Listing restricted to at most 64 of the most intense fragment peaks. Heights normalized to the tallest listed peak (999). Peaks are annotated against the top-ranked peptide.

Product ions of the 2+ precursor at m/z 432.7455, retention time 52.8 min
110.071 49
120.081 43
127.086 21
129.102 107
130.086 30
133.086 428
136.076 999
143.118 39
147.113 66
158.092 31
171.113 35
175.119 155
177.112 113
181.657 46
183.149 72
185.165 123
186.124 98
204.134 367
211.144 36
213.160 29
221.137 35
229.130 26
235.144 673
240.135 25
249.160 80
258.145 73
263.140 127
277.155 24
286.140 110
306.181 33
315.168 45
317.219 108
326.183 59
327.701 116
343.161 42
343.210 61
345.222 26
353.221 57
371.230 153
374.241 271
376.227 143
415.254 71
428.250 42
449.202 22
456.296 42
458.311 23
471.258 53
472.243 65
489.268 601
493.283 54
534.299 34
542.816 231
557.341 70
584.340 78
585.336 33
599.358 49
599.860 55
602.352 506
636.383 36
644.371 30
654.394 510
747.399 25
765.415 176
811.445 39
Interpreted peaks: 147.113: y1; 317.219: y3; 602.352: y6; 765.415: y7; 263.140: b2; 449.202: b4; 129.102: y1-H2O; 130.086: y1-NH3; 584.340: y6-H2O; 747.399: y7-H2O; 235.144: a2; 306.181: a3; 286.140: internal ADV; 136.076: Imm-Y
Putative peptide: VYADVVAK
Confidence in the match: 0.99
Formula: C40H65N9O12
Monoisotopic mass: 863.4753 Da
Precursor mass error: +1.4 ppm
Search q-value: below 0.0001
Organism: Mycobacterium tuberculosis
Neutral mass: 863.476 Da
Order not shown by the fragments: A3-D4, V6-A7

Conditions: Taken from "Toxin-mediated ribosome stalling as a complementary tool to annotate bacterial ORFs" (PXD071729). Source species: Mycobacterium tuberculosis H37Rv. The protease here was trypsin. Instrument used: Orbitrap Eclipse.